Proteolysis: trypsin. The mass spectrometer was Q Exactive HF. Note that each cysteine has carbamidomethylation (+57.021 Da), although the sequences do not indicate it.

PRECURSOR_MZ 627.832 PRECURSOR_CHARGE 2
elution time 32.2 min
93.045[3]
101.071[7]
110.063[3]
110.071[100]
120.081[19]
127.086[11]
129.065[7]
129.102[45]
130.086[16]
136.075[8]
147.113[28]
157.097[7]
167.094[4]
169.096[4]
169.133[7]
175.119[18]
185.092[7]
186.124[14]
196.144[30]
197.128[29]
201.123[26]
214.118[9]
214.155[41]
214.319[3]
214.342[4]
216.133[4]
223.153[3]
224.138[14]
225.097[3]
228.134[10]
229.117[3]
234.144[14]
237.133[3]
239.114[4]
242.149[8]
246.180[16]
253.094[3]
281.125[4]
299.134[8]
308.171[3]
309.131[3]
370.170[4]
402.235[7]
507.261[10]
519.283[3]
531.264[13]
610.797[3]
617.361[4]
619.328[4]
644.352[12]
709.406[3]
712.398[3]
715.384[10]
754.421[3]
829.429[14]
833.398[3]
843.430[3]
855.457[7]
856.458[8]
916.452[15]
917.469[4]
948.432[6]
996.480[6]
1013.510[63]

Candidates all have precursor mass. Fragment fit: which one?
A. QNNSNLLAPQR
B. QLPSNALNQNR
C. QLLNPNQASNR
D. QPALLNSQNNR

Option B, QLPSNALNQNR. Tally of matched b and y ions: 1 for A, 9 for B, 4 for C and 2 for D.

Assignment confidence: very strong
Fragment ions:
mz,ion
101.071,a1
175.119,y1
214.155,a2
224.138,b2-H2O
242.149,b2
281.125,internal PSN-H2O
299.134,internal PSN
370.170,internal PSNA
507.261,y9++
531.264,y4
644.352,y5
715.384,y6
829.429,y7
916.452,y8
996.480,y9-NH3
1013.510,y9